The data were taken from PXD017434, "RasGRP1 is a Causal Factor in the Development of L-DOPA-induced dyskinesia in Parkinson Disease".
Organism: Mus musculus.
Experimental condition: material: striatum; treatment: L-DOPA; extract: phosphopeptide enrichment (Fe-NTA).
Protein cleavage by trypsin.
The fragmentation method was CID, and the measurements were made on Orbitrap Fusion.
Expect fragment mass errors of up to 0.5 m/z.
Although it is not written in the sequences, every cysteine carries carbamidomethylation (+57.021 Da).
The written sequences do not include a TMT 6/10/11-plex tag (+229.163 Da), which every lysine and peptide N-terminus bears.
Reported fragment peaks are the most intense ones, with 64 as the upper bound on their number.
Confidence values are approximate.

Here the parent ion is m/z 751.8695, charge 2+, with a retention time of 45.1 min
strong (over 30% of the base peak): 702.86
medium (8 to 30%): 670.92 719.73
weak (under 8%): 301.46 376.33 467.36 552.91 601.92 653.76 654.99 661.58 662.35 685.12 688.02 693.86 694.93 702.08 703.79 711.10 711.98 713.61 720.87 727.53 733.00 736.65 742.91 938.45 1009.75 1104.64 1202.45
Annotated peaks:
* 467.36 = b3-H3PO4
* 601.92 = y9^2
* 662.35 = y5
* 702.86 = parent-H3PO4^2
* 742.91 = parent-H2O^2
* 1104.64 = y9-H3PO4
First choice: APS[Phospho]M[Oxidation]EGTAGK, probability 99%
Modifications: phosphorylation on S3 and oxidation on M4
Mass error: -0.6 ppm
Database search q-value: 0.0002
Protein match: Disks large-associated protein 4 (Dlgap4, B1AZP2)
Protein's organism: Mus musculus